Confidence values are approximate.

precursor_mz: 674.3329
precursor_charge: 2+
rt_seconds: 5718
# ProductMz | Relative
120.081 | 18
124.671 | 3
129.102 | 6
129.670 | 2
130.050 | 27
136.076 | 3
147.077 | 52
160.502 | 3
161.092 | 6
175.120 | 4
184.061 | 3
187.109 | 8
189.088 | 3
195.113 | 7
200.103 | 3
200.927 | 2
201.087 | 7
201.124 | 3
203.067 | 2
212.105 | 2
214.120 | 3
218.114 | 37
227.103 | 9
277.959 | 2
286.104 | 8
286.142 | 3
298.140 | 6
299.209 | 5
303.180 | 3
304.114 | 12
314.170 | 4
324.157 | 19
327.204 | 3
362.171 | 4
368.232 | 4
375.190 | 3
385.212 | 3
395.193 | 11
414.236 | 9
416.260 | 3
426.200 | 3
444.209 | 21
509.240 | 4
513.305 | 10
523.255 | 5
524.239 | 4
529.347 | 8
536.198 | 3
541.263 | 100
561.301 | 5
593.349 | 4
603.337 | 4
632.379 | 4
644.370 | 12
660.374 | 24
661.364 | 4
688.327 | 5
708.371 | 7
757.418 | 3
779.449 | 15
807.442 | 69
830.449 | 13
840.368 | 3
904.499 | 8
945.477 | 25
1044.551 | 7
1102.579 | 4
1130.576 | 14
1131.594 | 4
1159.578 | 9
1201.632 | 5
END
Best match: TSDVDWDLIQR, 0.99
Error: +3.4 ppm; Intensity explained: 16%; Protein match: Peroxisomal multifunctional enzyme type 2 (hsd17b4, Q8AYH1); Species: Danio rerio; Residues whose order the peaks leave open: T1-S2
Explained peaks:
161.092 a2
175.120 y1
189.088 b2
286.104 b3-H2O
303.180 y2
304.114 b3
416.260 y3
529.347 y4
644.370 y5
830.449 y6
945.477 y7
1044.551 y8
1159.578 y9

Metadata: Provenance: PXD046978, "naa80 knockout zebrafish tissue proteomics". The sample is from Danio rerio. Experimental condition: material: gut; genotype: wild type. The sample was digested using trypsin. Precursors were fragmented using HCD; instrument: Orbitrap Exploris 480.